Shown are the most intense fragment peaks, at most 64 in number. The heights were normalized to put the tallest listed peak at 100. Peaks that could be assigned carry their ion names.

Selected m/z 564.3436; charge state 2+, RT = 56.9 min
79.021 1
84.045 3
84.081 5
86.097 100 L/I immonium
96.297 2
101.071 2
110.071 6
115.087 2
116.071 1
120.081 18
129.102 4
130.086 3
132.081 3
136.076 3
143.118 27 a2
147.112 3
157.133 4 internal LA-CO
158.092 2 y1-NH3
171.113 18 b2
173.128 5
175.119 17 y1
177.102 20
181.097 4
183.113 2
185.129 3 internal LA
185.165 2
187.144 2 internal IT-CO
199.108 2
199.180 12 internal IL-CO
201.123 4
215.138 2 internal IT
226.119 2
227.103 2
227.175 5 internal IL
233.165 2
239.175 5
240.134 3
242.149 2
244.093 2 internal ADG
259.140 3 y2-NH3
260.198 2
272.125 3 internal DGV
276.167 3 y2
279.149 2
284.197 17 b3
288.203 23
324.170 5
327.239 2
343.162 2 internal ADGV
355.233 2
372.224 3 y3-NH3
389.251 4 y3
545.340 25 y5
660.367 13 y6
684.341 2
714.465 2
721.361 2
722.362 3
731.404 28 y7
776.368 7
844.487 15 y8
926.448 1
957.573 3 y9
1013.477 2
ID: GILLADGVITR [0.99]
Molecular formula: C50H90N14O15 | Theoretical neutral mass: 1126.6710 Da | Error: +1.5 ppm | Explained intensity: 66% | Bond coverage: 8 of 10 | Protein's organism: Escherichia coli | Order not fixed by the main ion series: G1-I2, G7-V8

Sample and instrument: The sample is from Escherichia coli. Enzyme: trypsin. For these measurements the instrument was Q Exactive and fragmentation was done by HCD.